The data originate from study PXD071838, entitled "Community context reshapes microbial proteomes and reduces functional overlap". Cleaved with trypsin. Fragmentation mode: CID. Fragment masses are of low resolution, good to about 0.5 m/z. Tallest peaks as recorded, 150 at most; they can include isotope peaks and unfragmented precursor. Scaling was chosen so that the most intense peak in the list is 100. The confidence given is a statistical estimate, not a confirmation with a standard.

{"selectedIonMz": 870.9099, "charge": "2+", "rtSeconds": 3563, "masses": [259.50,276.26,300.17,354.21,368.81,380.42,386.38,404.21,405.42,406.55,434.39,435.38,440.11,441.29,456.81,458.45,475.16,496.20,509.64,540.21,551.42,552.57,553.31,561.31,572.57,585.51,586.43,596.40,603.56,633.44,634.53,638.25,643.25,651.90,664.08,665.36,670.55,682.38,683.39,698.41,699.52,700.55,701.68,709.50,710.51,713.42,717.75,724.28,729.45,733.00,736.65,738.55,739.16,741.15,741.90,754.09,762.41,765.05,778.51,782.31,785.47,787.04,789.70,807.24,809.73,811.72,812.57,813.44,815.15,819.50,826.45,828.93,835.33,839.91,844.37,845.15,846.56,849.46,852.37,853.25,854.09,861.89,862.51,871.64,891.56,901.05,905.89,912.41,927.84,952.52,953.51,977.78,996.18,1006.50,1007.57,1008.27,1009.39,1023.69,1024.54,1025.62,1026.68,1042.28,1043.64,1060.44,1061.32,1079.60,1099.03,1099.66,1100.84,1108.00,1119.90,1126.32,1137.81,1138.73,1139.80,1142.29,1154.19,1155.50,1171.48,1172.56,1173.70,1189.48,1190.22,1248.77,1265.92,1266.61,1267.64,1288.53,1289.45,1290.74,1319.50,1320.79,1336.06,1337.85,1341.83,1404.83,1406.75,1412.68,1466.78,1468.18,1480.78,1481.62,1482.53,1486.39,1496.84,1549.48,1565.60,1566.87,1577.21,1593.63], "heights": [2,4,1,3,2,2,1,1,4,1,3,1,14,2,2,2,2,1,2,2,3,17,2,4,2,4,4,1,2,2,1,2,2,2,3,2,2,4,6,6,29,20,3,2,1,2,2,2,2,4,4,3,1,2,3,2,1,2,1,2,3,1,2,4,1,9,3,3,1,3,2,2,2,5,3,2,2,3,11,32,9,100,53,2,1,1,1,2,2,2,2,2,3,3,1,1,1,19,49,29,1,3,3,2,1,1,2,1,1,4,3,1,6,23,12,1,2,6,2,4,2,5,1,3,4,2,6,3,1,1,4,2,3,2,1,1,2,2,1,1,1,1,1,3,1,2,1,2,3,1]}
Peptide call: QMGSAQNPDIFFQ[Deamidated]TR
How sure: leaning
Other candidates: QMGSAQNPDIFFQTR as its M+1 isotope [doubtful]
Either deamidation, or the instrument picked a heavier isotope.
What each peak is under the best match: {"861.89": "precursor-H2O++", "1024.54": "y8", "699.52": "y5", "1138.73": "y9", "552.57": "y4", "1139.80": "y9 iso1", "405.42": "y3", "682.38": "y5-NH3", "586.43": "b6-NH3", "1172.56": "b11-NH3", "276.26": "y2", "585.51": "b6-H2O", "1248.77": "y10-H2O", "1566.87": "b14", "458.45": "b5-NH3", "912.41": "b9-NH3", "1406.75": "y12-H2O", "603.56": "b6", "1337.85": "y11", "1266.61": "y10", "1173.70": "b11-NH3 iso1", "406.55": "y3 iso1"}